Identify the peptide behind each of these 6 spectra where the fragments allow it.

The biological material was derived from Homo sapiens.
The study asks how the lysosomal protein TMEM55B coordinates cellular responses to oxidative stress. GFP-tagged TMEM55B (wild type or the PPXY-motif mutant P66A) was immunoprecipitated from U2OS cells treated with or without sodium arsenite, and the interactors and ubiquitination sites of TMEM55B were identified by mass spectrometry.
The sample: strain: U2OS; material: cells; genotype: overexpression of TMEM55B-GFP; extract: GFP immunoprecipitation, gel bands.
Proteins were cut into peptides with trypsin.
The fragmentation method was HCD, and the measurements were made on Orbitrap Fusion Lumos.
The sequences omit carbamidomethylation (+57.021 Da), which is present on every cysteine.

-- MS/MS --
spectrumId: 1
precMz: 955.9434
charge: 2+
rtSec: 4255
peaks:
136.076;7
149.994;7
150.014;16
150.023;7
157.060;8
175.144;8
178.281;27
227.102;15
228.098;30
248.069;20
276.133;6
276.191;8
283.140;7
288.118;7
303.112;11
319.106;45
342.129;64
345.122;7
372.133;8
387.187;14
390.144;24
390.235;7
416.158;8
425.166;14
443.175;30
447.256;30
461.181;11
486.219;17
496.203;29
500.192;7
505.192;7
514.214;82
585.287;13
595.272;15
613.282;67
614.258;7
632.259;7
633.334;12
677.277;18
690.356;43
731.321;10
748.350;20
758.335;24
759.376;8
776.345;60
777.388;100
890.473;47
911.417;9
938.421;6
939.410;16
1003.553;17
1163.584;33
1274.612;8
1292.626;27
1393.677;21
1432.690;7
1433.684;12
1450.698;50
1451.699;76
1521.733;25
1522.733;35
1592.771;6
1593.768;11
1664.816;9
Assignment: no peptide assigned

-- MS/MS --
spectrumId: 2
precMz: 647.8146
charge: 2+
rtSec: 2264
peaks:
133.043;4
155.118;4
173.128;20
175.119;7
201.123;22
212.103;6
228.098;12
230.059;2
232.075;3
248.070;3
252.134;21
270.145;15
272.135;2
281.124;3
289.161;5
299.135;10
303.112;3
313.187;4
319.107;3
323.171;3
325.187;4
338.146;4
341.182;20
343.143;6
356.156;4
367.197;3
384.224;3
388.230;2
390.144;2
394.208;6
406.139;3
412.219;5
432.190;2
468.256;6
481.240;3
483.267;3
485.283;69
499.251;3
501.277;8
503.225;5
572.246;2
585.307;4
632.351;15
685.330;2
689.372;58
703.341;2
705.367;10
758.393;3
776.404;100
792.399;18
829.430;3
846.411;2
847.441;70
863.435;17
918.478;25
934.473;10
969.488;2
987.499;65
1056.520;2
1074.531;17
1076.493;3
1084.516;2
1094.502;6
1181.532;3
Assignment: no reliable match

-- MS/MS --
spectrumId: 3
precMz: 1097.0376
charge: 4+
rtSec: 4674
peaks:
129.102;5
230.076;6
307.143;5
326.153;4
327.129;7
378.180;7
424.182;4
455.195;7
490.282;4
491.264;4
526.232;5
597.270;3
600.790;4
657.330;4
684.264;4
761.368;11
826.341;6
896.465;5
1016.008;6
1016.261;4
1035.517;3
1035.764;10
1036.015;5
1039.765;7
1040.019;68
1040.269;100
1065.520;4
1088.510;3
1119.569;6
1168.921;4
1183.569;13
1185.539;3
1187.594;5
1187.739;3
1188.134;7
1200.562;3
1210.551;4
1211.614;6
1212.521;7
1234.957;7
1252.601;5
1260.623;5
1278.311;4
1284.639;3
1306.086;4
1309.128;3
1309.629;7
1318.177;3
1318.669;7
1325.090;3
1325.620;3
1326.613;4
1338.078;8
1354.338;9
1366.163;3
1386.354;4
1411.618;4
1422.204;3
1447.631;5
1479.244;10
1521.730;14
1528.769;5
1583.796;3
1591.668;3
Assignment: no confident match

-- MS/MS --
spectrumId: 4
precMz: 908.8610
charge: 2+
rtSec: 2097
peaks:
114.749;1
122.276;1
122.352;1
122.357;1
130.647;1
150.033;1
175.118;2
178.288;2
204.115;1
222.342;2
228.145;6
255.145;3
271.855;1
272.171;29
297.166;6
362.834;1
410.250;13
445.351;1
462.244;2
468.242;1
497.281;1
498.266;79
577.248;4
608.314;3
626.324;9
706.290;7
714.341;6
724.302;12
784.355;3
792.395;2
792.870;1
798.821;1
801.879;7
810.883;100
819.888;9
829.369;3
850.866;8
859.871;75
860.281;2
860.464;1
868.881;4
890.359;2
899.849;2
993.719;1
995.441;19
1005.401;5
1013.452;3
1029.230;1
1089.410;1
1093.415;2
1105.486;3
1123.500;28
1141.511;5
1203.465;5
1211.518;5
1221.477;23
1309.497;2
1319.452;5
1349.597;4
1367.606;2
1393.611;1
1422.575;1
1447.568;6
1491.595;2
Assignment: none found

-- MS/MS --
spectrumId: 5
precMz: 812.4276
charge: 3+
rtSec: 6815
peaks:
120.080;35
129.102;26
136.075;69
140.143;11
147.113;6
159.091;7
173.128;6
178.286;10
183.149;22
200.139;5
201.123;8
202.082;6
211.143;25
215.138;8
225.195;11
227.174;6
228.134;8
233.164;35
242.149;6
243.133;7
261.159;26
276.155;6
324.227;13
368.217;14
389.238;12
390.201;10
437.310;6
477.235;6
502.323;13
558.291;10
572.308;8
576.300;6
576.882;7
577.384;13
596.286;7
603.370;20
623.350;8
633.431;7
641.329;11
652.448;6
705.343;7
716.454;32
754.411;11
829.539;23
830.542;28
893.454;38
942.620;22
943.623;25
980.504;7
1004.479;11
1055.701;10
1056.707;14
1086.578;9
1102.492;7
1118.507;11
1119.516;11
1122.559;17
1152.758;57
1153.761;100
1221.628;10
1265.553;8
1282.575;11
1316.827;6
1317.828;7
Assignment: unknown

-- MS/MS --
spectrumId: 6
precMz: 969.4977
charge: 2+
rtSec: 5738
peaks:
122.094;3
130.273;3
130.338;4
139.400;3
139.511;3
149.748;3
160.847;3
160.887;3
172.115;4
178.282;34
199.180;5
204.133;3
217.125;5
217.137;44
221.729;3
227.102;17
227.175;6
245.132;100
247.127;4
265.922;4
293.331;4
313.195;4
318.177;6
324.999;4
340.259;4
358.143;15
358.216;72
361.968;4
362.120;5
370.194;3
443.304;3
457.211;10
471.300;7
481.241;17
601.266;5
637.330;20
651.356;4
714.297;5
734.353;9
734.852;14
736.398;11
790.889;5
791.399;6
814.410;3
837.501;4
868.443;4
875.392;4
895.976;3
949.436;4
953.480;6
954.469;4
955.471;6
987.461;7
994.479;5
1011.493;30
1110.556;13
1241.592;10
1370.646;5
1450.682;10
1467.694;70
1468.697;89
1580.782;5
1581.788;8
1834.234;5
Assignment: not identified